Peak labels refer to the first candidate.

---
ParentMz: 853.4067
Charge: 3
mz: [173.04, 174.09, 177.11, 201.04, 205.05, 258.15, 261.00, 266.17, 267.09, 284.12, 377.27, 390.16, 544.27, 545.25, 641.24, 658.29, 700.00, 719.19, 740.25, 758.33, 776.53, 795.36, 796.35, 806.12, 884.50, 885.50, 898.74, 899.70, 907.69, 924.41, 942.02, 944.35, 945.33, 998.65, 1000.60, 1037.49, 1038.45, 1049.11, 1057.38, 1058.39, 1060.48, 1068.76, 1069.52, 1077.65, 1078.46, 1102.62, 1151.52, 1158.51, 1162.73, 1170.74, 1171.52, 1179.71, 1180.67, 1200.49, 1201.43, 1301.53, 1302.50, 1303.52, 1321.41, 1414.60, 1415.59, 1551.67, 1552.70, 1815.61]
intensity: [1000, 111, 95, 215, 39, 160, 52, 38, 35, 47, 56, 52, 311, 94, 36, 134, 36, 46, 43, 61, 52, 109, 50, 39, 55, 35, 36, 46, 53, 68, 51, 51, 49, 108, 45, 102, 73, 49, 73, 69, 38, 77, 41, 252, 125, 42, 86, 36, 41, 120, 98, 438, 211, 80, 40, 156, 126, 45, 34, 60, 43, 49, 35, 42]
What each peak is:
- y2, 284.12
- y4, 544.27
- y5, 658.29
- y6, 795.36
- y7, 924.41
- y8, 1037.49
- y9, 1200.49
- y10, 1301.53
- y11, 1414.60
- y12, 1551.67
- y12++, 776.53
- y14++, 884.50
- y16++, 998.65
- y17++, 1049.11
- y18++, 1077.65
- y19++, 1151.52
- y20++, 1179.71
- b2, 201.04
- b3, 258.15
- y2-H2O, 266.17
- y5-NH3, 641.24
- y20-H2O++, 1170.74
- a2, 173.04
- a4, 377.27
- y6 iso1, 796.35
- y8 iso1, 1038.45
- y9 iso1, 1201.43
- y10 iso1, 1302.50
- y11 iso1, 1415.59
- y12 iso1, 1552.70
Ranked matches:
1. TVGFGTNNSEHITYLEHNPYEK(+8), probability 0.99
Theoretical neutral mass: 2557.1965 Da
Share of listed intensity explained: 67%
Bond coverage: 16 of 21
Protein: Cell division cycle 5-like protein (CDC5L, Q99459)
Species: Homo sapiens
Neutral mass: 2557.198 Da

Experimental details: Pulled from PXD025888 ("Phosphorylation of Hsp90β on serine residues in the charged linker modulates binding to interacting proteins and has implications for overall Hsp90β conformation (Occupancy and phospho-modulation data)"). Sample source (organism): Homo sapiens. The instrument used was Orbitrap Fusion. Low-resolution MS/MS; allow 0.5 m/z on fragment masses.